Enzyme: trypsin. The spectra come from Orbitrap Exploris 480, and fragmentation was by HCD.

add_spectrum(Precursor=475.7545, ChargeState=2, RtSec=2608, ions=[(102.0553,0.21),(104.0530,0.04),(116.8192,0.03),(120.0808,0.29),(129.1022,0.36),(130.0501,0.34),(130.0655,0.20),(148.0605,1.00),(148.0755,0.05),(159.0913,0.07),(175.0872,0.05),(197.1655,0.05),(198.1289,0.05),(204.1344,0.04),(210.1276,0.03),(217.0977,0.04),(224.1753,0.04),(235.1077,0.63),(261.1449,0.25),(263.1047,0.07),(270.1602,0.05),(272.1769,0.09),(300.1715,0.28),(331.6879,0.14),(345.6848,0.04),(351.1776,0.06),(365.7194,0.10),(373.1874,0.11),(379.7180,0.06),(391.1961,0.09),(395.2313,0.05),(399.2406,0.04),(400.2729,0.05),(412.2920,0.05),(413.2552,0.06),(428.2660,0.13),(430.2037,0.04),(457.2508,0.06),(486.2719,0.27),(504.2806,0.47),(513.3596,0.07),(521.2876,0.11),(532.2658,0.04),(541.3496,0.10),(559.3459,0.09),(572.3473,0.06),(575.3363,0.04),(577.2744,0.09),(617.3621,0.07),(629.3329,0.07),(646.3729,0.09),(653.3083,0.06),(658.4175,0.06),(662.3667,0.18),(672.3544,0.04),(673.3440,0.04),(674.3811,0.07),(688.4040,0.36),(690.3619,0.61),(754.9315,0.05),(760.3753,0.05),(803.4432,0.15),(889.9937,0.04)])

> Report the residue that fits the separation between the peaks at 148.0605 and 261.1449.
The separation is 113.0844, consistent with leucine or isoleucine (L/I) at residue mass 113.0841.

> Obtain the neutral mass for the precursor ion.
Using (m/z − 1.00728) × 2, the mass is 949.494 Da.

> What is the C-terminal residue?
It is glutamate (E).

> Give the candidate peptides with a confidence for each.
* DFKLWLE, probability 99%

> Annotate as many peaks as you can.
y1 148.0605; a2 235.1077; b5 690.3619; b4 504.2806; y5 688.4040; y1-H2O 130.0501; imm F 120.0808; LW internal 300.1715; b4-H2O 486.2719; y2 261.1449; imm E 102.0553; a5 662.3667; b6 803.4432; KLW internal 428.2660; b3-H2O 373.1874; KLWL internal 541.3496; LW-CO internal 272.1769; b3 391.1961; imm W 159.0913; b2 263.1047; LWL internal 413.2552; b5-H2O 672.3544; b5++ 345.6848; FKLW internal 575.3363
Likely interfering peptide: HGVGLGFMSFFTK, charge 3, m/z 476.58; its peaks: b4 351.1776; y3 395.2313; b6 521.2876; y5 629.3329; y6 760.3753